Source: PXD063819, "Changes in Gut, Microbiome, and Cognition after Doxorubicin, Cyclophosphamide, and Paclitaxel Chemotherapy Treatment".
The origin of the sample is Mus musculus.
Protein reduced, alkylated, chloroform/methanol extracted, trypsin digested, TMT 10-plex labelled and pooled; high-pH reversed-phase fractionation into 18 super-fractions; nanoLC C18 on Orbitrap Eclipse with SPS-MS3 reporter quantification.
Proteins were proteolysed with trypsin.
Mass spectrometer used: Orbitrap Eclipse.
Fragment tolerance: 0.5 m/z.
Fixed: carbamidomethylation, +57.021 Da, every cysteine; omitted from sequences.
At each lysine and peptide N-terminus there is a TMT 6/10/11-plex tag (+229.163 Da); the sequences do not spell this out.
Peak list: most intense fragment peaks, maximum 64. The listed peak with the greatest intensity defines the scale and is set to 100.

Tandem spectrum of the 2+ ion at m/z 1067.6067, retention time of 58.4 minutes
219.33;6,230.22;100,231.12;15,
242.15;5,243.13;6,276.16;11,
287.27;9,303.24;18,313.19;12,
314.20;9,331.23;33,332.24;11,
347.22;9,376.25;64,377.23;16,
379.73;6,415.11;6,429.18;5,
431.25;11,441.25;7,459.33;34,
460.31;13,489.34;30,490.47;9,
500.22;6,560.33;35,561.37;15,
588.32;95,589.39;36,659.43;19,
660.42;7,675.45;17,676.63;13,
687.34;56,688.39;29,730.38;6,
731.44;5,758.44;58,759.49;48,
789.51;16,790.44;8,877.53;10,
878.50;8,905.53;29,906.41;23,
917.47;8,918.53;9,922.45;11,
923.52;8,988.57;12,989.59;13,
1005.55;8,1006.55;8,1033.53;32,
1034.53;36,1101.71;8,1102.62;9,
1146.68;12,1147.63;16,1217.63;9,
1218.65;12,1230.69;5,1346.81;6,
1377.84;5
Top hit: TQEVAFQLAQNWIK [very strong]
Modified residues: only the fixed ones; Formula: C93[13C]8H158N22[15N]2O26; Calculated monoisotopic mass: 2133.1988 Da; Intensity explained: 61%; Cleavages seen: 13 of 13; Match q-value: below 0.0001; Source protein: Trehalase (Treh, Q9JLT2)
Interpreted peaks:
303.24: a1
331.23: b1
376.25: y1
377.23: y1 M+1
431.25: a2
441.25: b2-H2O
459.33: b2
460.31: b2 M+1
489.34: y2
490.47: y2 M+1
560.33: a3
588.32: b3
589.39: b3 M+1
659.43: a4
675.45: y3
687.34: b4
688.39: b4 M+1
730.38: a5
758.44: b5
789.51: y4
790.44: y4 M+1
877.53: a6
905.53: b6
917.47: y5
988.57: y6
1005.55: a7
1033.53: b7
1101.71: y7
1146.68: b8
1217.63: b9